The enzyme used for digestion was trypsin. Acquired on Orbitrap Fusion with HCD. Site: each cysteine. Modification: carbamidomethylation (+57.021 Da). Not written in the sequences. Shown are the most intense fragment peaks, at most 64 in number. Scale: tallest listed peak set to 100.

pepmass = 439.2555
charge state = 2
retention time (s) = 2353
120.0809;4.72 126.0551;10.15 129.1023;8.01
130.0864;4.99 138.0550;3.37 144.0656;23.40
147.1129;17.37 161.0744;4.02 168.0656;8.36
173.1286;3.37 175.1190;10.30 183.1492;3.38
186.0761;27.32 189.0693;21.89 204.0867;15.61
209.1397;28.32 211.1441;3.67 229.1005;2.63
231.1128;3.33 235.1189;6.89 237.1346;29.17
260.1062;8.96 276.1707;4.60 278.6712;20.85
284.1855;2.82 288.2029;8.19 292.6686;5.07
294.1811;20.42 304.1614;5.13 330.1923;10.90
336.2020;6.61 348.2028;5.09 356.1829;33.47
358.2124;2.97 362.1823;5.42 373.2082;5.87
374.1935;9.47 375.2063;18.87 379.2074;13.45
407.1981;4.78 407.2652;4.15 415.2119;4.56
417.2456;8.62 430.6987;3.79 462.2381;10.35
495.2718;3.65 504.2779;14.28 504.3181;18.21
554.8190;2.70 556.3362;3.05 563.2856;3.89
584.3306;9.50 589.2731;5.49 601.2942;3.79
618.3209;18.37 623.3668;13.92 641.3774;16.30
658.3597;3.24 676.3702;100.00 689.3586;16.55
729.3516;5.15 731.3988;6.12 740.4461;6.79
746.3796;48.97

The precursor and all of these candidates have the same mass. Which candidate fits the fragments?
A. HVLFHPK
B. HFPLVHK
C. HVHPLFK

Option C. Per candidate, the matched b and y ions number 5 for A, 4 for B and 11 for C.

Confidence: confident, 99%
Peak identities:
147.1129: y1
294.1811: y2
407.2652: y3
504.3181: y4
641.3774: y5
740.4461: y6
237.1346: b2
374.1935: b3
584.3306: b5
292.6686: b5²⁺
731.3988: b6
129.1023: y1-H2O
130.0864: y1-NH3
276.1707: y2-H2O
356.1829: b3-H2O
209.1397: a2
556.3362: a5
348.2028: int(HPL)
358.2124: int(PLF)
495.2718: int(HPLF)
120.0809: imm F